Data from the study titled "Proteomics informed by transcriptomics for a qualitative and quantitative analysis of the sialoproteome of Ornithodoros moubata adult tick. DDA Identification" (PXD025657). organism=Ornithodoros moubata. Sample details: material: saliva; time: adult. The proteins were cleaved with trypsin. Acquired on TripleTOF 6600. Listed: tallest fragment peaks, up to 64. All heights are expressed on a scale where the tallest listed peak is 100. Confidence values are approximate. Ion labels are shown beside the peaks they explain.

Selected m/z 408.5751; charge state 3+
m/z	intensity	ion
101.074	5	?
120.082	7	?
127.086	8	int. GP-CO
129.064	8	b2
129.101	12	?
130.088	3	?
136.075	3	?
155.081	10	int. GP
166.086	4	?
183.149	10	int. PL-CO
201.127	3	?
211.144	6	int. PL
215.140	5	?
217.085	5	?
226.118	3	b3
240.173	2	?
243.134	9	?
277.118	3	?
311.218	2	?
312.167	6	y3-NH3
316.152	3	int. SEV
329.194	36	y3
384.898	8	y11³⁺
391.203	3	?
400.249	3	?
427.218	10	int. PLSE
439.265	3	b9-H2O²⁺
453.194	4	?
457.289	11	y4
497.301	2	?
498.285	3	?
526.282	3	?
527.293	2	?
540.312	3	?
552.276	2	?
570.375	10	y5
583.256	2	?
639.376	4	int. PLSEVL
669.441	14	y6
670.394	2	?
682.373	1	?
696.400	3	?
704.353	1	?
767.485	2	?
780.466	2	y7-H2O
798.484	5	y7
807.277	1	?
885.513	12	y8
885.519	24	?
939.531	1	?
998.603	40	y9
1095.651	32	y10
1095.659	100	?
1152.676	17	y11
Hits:
1. AGPLSEVLKPGR (confidence 99%)
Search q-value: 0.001
Measured neutral mass: 1222.703 Da